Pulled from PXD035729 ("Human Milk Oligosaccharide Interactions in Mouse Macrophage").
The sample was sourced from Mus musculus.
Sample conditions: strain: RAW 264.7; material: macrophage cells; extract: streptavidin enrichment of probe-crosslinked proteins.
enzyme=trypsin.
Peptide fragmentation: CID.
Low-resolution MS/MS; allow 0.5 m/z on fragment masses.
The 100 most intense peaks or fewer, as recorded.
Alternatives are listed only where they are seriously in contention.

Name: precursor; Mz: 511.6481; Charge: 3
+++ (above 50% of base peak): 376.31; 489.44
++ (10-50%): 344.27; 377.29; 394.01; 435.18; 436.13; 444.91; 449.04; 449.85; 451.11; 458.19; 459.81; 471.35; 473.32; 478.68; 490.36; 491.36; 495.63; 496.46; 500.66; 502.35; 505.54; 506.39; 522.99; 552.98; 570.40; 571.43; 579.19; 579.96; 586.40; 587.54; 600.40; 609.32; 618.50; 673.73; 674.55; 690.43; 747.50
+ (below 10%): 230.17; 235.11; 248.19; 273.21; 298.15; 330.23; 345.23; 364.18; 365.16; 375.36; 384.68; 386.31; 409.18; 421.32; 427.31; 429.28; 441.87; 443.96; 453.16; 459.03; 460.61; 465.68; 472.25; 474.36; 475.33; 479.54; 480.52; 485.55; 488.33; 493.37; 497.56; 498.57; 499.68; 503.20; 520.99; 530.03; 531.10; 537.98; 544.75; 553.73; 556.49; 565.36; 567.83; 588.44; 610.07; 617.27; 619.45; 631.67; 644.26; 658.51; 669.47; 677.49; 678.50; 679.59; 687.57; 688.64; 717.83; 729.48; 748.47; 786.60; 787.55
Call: VSELK[TMT6plex]EELK[TMT6plex] [very high, 99%]
PTMs: a TMT 6/10/11-plex tag on K5 and a TMT 6/10/11-plex tag on K9; Formula: C63[13C]8H123N13[15N]2O21; Cleavages seen: 5 of 8; Source protein: Heterogeneous nuclear ribonucleoprotein U (Hnrnpu, Q8VEK3); Location: 13-21
Assigned peaks: 489.44 (y2); 376.31 (y1); 552.98 (y5^2); 522.99 (b7^2); 490.36 (y2 13C); 747.50 (y4); 394.01 (b5^2); 618.50 (y3); 377.29 (y1 13C); 748.47 (y4 13C); 429.28 (b4); 619.45 (y3 13C); 786.60 (b5)